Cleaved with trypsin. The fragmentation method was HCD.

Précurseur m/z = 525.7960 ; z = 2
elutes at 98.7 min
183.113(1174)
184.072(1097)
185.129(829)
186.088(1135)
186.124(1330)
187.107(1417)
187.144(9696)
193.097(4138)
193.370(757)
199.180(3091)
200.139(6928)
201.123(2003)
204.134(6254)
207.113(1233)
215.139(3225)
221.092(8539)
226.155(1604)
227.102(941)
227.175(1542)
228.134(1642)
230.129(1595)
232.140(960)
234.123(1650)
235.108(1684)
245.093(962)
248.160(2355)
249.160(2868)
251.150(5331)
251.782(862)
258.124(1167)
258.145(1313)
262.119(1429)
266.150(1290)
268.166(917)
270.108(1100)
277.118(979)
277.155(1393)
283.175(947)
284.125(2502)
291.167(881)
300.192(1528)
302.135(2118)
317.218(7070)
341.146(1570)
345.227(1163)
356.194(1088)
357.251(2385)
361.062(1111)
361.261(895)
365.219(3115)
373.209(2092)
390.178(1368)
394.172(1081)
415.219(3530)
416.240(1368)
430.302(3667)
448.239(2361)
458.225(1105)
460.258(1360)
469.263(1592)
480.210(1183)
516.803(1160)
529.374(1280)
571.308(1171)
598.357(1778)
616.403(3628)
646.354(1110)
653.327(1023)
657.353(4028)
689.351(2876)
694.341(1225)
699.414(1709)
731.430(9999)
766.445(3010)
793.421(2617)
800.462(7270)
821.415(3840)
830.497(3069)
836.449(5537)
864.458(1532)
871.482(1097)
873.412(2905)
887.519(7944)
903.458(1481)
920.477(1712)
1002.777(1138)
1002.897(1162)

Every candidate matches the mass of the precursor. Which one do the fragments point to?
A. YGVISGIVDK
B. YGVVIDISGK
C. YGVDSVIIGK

YGVDSVIIGK, choice C. Matched b and y ion counts: 4 for A, 6 for B and 9 for C.

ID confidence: 0.99
Peak labels: {"204.13": "y2 +GK", "317.22": "y3 +I", "430.30": "y4 +I", "529.37": "y5 +V", "616.40": "y6 +S", "731.43": "y7 +D", "830.50": "y8 +V", "887.52": "y9 +G", "221.09": "b2 +YG", "186.12": "y2-H2O", "187.11": "y2-NH3", "300.19": "y3-NH3", "193.10": "a2", "284.13": "internal VDS-H2O", "302.14": "internal VDS", "415.22": "internal DSVI"}